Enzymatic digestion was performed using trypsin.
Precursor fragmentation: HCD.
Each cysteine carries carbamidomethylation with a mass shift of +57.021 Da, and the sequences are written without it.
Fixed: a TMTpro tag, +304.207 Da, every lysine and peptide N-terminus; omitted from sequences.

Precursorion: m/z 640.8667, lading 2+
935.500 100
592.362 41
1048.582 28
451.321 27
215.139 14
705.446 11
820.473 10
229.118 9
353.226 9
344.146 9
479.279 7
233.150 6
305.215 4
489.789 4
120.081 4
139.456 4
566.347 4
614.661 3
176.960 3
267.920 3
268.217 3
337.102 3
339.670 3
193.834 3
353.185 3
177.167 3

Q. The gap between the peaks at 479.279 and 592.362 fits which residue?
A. The separation is 113.083, consistent with leucine or isoleucine (L/I) at residue mass 113.084.

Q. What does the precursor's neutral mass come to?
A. 1279.719 Da, where the mass equals 2 times (m/z − 1.00728).

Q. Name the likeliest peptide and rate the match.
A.
1. SSLLDDLLT (prob. 99%)

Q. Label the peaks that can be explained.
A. 233.150 is y2+, 479.279 is b2+, 592.362 is b3+, 705.446 is b4+, 820.473 is b5+, 935.500 is b6+, 1048.582 is b7+, 215.139 is y2-H2O+, 229.118 is internal-LD, 344.146 is internal-LDD, 305.215 is tag ion

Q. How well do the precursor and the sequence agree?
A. Using the theoretical m/z of 640.8671, one obtains an error of -0.6 ppm.

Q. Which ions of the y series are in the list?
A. y2.